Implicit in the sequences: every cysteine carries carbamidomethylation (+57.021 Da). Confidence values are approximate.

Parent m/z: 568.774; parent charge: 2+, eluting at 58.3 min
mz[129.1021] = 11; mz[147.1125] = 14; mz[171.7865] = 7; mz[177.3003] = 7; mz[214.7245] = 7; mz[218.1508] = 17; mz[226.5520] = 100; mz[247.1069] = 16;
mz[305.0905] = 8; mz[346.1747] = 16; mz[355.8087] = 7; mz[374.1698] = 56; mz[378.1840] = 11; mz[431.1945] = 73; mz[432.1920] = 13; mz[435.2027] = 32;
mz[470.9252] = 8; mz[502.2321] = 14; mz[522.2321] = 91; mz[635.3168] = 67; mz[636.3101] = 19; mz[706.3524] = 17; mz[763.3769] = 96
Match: [-17.0265]-QYVGALSGCAK
P(correct): 99%
Alternatives: none close
Elemental formula: C49H77N13O16S; Calculated mass: 1135.5332 Da; Intensity explained: 76%; Cleavages seen: 8 of 10; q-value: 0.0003; From protein: GLUG motif-containing protein (Ferpe_1998, H9UEV3); Location: 565-575; Observed mass: 1135.533 Da
Annotated peaks: 763.38 is y8, 522.23 is y5, 431.19 is b4, 635.32 is y6, 374.17 is b3, 435.20 is y4, 218.15 is y2, 706.35 is y7, 346.17 is a3, 247.11 is a2, 147.11 is y1, 502.23 is b5, 378.18 is y3, 129.10 is y1-H2O, 305.09 is int SGC

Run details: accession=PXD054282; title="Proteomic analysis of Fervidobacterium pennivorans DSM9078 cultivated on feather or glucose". Sample source (organism): Fervidobacterium pennivorans DSM 9078. The sample: strain: DSM 9078; genome: CP003260. The protease here was trypsin. For these measurements the instrument was Orbitrap Exploris 480.